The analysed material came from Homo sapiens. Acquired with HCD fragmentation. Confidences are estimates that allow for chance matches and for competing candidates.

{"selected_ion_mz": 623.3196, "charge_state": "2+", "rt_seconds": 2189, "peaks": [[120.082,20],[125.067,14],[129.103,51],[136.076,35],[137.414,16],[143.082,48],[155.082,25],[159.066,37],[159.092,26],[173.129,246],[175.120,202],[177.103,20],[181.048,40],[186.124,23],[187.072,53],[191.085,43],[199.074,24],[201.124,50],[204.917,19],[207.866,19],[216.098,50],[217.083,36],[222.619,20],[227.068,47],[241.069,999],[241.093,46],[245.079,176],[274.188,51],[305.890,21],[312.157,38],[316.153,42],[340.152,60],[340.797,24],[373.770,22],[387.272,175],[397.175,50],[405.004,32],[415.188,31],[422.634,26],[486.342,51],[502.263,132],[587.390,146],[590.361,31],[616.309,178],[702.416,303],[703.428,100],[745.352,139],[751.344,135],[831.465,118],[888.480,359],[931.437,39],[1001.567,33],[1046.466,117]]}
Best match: EDIGEDTVLVR
Reliability: firm
Monoisotopic mass: 1244.6248 Da
Precursor error: -0.2 ppm
Backbone bonds with an ion: 9 of 10
Order not fixed by the main ion series: E1-D2
Peaks accounted for:
* 888.480 = y8
* 702.416 = y6
* 175.120 = y1
* 245.079 = b2
* 387.272 = y3
* 587.390 = y5
* 831.465 = y7
* 340.152 = b3-H2O
* 486.342 = y4
* 274.188 = y2
* 397.175 = b4-H2O
* 227.068 = b2-H2O
* 316.153 = int(DTV)
* 217.083 = a2
* 1001.567 = y9
* 415.188 = b4